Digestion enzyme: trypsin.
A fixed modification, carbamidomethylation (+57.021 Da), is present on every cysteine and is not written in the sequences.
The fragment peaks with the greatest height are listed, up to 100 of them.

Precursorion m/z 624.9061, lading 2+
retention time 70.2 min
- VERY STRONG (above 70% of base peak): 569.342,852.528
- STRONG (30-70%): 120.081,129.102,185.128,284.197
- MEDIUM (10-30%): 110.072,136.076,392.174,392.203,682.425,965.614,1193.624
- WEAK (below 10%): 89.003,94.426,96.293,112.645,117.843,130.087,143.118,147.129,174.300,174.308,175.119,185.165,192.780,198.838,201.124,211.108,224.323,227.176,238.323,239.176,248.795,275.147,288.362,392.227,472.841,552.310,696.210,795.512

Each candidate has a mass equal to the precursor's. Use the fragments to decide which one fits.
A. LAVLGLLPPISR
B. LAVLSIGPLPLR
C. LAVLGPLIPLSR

LAVLGLLPPISR (A).

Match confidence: 99%
Identified fragments: 175.119 [y1], 185.128 [b2], 201.124 [internal IS], 227.176 [internal LL], 284.197 [b3], 552.310 [y5-NH3], 569.342 [y5], 682.425 [y6], 795.512 [y7], 852.528 [y8], 965.614 [y9]